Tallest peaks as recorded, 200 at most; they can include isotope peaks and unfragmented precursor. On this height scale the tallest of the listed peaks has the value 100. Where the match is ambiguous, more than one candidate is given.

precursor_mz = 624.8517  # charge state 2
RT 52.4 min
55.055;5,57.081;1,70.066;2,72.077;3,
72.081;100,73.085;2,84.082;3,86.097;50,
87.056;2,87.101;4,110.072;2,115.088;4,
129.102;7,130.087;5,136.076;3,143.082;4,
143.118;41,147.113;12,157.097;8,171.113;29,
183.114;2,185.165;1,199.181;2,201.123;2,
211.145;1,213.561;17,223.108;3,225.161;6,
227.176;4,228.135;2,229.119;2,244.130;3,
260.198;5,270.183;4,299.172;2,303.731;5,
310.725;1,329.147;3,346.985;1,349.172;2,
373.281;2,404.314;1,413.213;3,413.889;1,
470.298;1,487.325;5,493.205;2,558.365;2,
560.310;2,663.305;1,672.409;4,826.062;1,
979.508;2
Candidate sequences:
1. GLVGSYNANIIK: very strong
PTMs: none
Error: +1.2 ppm
Cleavages seen: 8 of 11
Protein: ATP synthase gamma chain (atpG, A0ABM9MW43)
Position in protein: 91-102
Taxon: Fructobacillus tropaeoli
Order not shown by the fragments: G1-L2, G4-Y6
Assignments:
72.081 immonium V
86.097 immonium L/I
143.118 a2
171.113 b2
147.113 y1
157.097 internal VG
129.102 y1-H2O
130.087 y1-NH3
260.198 y2
487.325 y4
87.101 immonium L/I 13C
672.409 y6
227.176 internal II
270.183 b3
136.076 immonium Y
84.082 immonium K-NH3
244.130 internal VGS
413.213 internal NANI
199.181 internal II-CO
228.135 internal NI
373.281 y3
73.085 immonium V 13C
558.365 y5
87.056 immonium N
299.172 internal ANI
979.508 y9
470.298 y4-NH3

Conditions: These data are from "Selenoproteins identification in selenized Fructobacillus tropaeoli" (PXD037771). Source organism: Fructobacillus tropaeoli. Conditions of this sample: strain: CRL 2034; material: cell-free extract; medium: MRSf; time: 24 h growth; extract: size-exclusion chromatography selenium peak fraction, trypsin digest. Proteins were digested with trypsin. Instrument: Q Exactive HF; fragmentation: HCD.